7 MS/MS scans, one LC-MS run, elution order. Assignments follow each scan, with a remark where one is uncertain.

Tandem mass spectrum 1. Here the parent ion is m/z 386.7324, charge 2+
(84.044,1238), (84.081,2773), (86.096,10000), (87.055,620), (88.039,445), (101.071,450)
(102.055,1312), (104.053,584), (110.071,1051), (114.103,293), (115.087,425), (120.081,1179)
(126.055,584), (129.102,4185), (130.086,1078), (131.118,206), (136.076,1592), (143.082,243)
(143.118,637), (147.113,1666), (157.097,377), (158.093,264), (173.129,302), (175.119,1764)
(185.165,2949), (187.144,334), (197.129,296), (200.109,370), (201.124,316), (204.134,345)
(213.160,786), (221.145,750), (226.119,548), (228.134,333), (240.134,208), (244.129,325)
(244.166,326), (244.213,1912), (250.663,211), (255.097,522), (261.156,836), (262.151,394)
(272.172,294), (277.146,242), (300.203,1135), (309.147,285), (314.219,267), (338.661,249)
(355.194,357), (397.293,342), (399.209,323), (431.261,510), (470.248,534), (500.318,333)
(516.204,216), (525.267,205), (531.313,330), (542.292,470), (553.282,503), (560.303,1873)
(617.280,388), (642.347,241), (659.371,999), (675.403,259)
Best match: LVEGLNK
Conf.: fairly high, 90%
Runners-up: none
Peak assignments: {"E-18 immonium": 84.044, "K-17 immonium": 84.081, "L/I immonium": 86.096, "N immonium": 87.055, "E immonium": 102.055, "y_1-18": 129.102, "y_1-17": 130.086, "y_1": 147.113, "a_2": 185.165, "b_2": 213.160, "y_2-17": 244.129, "y_2": 261.156, "y_4": 431.261, "y_5-18": 542.292, "y_5": 560.303, "y_6-17": 642.347, "y_6": 659.371}

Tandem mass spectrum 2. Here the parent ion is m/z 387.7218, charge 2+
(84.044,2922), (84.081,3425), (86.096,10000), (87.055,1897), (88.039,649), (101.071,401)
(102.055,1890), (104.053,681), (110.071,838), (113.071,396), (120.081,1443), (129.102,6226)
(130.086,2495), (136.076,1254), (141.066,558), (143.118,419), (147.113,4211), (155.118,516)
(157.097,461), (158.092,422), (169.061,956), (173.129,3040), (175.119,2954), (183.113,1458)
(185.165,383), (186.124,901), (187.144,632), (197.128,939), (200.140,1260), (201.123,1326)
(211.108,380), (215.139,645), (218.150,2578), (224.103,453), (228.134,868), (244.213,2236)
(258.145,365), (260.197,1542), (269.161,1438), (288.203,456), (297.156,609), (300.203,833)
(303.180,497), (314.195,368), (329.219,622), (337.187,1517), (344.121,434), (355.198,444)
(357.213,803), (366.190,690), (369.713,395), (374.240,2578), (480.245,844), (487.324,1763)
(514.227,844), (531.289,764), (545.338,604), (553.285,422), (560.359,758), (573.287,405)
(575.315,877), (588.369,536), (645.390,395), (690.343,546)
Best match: EGTLNIK
Conf.: high, 98%
Runners-up: none
Peak assignments: {"E-18 immonium": 84.044, "K-17 immonium": 84.081, "L/I immonium": 86.096, "N immonium": 87.055, "a_1": 102.055, "y_1-18": 129.102, "y_1-17": 130.086, "y_1": 147.113, "b_2-18": 169.061, "y_2": 260.197, "y_6-18(2+)": 314.195, "y_3-17": 357.213, "y_3": 374.240, "y_4": 487.324, "y_5": 588.369, "y_6": 645.390}

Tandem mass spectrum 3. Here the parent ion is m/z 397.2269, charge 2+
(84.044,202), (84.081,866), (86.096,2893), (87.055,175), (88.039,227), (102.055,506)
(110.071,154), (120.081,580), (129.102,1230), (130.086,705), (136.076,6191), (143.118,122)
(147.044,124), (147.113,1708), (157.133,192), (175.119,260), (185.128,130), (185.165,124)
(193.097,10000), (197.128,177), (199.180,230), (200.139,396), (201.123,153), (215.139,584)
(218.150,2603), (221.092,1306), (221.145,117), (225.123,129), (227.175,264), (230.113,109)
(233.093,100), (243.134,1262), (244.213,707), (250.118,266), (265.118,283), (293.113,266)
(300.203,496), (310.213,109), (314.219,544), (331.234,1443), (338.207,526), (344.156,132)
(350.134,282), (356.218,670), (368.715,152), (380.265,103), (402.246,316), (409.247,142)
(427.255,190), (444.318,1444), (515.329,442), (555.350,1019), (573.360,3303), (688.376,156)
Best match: GYELLAK
Conf.: fairly high, 95%
Runners-up: none
Peak assignments: {"E-18 immonium": 84.044, "K-17 immonium": 84.081, "L/I immonium": 86.096, "E immonium": 102.055, "y_1-18": 129.102, "y_1-17": 130.086, "Y immonium": 136.076, "y_1": 147.113, "LA-28 internal": 157.133, "LA internal": 185.128, "a_2": 193.097, "LL-28 internal": 199.180, "y_2-18": 200.139, "y_2-17": 201.123, "EL-28 internal": 215.139, "y_2": 218.150, "b_2": 221.092, "EL-18 internal": 225.123, "LL internal": 227.175, "EL internal": 243.134, "YE-28 internal": 265.118, "YE internal": 293.113, "y_3": 331.234, "ELL-18 internal": 338.207, "b_3": 350.134, "ELL internal": 356.218, "y_6(2+)": 368.715, "ELLA internal": 427.255, "y_4": 444.318, "y_5-18": 555.350, "y_5": 573.360}

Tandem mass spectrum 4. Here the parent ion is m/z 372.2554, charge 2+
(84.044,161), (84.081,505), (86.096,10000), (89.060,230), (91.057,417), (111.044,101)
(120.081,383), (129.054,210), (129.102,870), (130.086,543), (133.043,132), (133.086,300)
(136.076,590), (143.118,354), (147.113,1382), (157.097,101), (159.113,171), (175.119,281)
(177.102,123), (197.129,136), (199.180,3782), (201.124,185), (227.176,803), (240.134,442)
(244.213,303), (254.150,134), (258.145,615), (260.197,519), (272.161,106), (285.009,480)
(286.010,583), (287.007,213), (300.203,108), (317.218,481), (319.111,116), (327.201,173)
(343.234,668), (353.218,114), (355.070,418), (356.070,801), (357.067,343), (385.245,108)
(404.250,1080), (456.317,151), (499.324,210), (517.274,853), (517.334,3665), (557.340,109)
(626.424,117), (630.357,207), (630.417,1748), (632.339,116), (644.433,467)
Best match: IILSGIK
Conf.: fairly high, 85%
Runners-up: none
Peak assignments: {"K-17 immonium": 84.081, "L/I immonium": 86.096, "y_1-18": 129.102, "y_1-17": 130.086, "y_1": 147.113, "a_2": 199.180, "LS internal": 201.124, "b_2": 227.176, "LSG-18 internal": 240.134, "LSG internal": 258.145, "y_2": 260.197, "y_3": 317.218, "y_4": 404.250, "y_5-18": 499.324, "y_5": 517.334, "y_6": 630.417}

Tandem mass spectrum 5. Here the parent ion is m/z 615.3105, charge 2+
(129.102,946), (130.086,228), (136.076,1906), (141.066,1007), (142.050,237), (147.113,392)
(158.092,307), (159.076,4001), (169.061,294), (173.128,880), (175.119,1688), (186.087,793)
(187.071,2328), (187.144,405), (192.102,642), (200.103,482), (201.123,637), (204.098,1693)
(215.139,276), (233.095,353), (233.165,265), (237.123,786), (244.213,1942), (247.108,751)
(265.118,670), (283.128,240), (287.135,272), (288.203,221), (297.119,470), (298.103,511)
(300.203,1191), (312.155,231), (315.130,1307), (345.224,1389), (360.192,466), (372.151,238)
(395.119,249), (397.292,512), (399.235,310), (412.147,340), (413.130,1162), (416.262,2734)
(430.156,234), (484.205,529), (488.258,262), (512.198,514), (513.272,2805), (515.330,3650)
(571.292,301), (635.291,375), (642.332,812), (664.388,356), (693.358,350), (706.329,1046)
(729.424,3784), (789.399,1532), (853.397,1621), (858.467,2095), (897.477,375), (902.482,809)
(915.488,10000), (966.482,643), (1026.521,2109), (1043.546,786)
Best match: not identified
Part of the spectrum fits: YTIFAM[+15.9949]NAQR (2+), giving y_1 175.119, b_2 265.118, y_4 488.258, y_5 635.291, y_6 706.329, y_7 853.397, y_8 966.482

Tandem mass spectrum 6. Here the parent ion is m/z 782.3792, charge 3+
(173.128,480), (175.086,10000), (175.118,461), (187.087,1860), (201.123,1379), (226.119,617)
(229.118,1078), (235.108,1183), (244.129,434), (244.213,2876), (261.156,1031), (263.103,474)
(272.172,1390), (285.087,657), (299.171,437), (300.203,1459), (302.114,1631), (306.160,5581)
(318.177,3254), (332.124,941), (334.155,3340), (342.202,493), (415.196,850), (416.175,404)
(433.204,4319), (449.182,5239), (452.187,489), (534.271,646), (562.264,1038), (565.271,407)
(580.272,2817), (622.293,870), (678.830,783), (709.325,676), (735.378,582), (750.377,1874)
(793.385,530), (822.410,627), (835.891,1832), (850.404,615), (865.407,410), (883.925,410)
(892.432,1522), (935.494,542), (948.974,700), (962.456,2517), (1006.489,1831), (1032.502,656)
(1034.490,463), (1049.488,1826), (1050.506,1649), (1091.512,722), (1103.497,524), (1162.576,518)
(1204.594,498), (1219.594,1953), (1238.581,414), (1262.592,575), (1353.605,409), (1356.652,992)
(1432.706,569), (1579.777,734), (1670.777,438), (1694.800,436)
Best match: FWDIIGQEHGLSPDGIFNGNK as its M+1 isotope
Conf.: very low, 20%
Runners-up: FDGKENRFLLPGEYTQM[+15.9949]AGR (very low, 15%)
Peak assignments (best match): {"y_2-17": 244.129, "y_2": 261.156, "IGQ internal": 299.171, "a_2": 306.160, "y_3": 318.177, "b_2": 334.155, "DII internal": 342.202, "y_4-17": 415.196, "b_3": 449.182, "GQEH internal": 452.187, "a_4": 534.271, "b_4": 562.264}

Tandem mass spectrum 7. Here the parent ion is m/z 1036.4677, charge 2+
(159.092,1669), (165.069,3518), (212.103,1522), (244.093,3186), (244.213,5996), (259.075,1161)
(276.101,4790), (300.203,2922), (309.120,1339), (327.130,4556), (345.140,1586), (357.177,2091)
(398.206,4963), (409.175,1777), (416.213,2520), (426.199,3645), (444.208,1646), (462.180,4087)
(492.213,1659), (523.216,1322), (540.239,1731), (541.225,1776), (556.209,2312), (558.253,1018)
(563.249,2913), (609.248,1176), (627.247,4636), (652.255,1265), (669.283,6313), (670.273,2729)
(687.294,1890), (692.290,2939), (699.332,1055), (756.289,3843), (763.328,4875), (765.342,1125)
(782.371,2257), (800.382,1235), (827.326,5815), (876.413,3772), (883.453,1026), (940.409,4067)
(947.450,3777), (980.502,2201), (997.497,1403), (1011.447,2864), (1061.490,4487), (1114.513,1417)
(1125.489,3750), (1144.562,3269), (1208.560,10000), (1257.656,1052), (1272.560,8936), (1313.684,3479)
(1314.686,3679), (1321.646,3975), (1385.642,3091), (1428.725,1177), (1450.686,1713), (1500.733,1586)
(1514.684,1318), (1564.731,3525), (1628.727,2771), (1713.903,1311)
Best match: EGTGVNEIFNALAEAM[+15.9949]M[+15.9949]DK
Conf.: high, 99%
Runners-up: none
Peak assignments: {"NE internal": 244.093, "b_4-18": 327.130, "b_4": 345.140, "NEI internal": 357.177, "y_3": 409.175, "a_5": 416.213, "b_5-18": 426.199, "b_5": 444.208, "y_4-64": 492.213, "b_6-18": 540.239, "b_6-17": 541.225, "y_4": 556.209, "b_6": 558.253, "y_10(2+)": 563.249, "y_5": 627.247, "b_7-18": 669.283, "b_7-17": 670.273, "b_7": 687.294, "y_6-64": 692.290, "y_6": 756.289, "y_7-64": 763.328, "b_8-18": 782.371, "b_8": 800.382, "y_7": 827.326, "y_8-64": 876.413, "y_8": 940.409, "b_9": 947.450, "y_9": 1011.447, "b_10": 1061.490, "b_11-18": 1114.513, "y_10": 1125.489, "y_11-64": 1208.560, "y_11": 1272.560, "y_12-64": 1321.646, "y_12": 1385.642, "y_13-64": 1450.686, "y_13": 1514.684, "y_14-64": 1564.731, "y_14": 1628.727}
Looks chimeric with: M[+15.9949]QWFVDNSVGVITALNPHVGYEVAAATAK (3+), giving b_2 276.101, b_3 462.180, b_4 609.248, y_10 980.502, y_13 1313.684

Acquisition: The sample under study is from Entamoeba histolytica HM-1:IMSS. Recorded for this sample: strain: HM-1:IMSS; material: trophozoites; genotype: empty vector (pEhEx-HA mock); treatment: DSP crosslinking; medium: BIS medium; extract: anti-HA co-immunoprecipitation eluate. The enzyme used for digestion was trypsin. Spectra were acquired on Orbitrap Fusion Lumos.